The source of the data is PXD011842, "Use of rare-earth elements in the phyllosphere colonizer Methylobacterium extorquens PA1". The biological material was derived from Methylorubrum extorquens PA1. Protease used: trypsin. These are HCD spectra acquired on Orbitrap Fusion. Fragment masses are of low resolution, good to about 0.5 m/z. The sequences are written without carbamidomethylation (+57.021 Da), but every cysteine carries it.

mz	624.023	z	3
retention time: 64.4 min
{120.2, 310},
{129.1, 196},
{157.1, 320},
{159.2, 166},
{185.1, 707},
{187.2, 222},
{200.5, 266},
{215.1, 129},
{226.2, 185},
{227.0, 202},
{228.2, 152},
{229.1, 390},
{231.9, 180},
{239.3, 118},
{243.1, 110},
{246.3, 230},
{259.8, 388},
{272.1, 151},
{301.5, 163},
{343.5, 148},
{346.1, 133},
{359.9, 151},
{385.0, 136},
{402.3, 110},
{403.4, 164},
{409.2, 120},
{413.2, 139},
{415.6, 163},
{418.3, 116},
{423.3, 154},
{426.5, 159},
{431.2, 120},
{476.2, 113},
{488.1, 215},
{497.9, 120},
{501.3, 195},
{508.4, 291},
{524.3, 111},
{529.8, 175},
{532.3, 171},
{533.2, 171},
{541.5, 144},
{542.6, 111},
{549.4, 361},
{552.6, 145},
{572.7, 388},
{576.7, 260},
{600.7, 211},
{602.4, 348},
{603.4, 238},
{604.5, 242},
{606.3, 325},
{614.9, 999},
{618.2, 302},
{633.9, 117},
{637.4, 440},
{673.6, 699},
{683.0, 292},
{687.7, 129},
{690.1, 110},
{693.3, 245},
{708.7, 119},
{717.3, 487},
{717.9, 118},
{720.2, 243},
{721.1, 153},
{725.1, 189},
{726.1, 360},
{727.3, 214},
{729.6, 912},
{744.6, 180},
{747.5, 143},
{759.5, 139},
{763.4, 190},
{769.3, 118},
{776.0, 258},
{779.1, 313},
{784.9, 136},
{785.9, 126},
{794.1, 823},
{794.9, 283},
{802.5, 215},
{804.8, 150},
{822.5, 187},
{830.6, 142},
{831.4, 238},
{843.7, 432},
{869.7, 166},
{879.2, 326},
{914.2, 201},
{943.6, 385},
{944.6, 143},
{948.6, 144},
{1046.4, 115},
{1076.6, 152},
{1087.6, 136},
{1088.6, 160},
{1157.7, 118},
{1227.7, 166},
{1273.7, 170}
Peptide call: IAVELAGEGLISKEEAIK (confidence 0.99)
Calculated mass: 1869.0459 Da | Matched intensity: 24% | Backbone bonds with an ion: 8 of 17 | Precursor neutral mass: 1869.047 Da
What each peak is: a2 at 157.1; b2 at 185.1; y2-NH3 at 243.1; y2 at 259.8; b4 at 413.2; precursor-H2O^3+ at 618.2; y12^2+ at 637.4; y6 at 717.3; y14^2+ at 729.6; y15^2+ at 794.1; y16^2+ at 843.7; y17^2+ at 879.2; y10 at 1087.6; y12 at 1273.7